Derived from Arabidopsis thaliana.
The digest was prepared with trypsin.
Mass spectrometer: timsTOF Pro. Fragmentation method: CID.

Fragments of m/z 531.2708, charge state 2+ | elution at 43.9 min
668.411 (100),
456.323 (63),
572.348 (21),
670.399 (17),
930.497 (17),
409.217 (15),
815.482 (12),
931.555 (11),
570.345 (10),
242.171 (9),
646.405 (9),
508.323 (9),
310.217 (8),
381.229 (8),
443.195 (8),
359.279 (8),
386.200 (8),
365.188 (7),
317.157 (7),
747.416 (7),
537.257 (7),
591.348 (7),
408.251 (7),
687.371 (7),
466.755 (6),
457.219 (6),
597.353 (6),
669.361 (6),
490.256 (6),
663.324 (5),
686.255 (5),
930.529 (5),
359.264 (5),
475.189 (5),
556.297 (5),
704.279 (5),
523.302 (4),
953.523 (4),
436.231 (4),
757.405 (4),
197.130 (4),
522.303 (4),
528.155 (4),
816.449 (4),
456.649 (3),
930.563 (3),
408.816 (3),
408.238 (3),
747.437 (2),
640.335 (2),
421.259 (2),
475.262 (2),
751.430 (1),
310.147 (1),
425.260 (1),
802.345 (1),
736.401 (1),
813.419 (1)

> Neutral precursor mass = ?
It comes to 1060.527 Da, via (m/z − 1.00728) × 2.

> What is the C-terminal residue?
Lysine [K].

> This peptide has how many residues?
9 amino acid residues.

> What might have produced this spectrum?
MDFPDPVIK (confidence 99%)

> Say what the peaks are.
359.264 (y3), 408.238 (y7++), 456.323 (y4), 668.411 (y6), 802.345 (b7), 815.482 (y7), 930.497 (y8)

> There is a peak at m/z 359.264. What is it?
Identity of m/z 359.264: y3 - the last 3 residues (VIK), charge 1+.

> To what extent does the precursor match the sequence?
Calculated m/z: 531.2704; error: +0.7 ppm.

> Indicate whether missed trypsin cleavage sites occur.
There are none.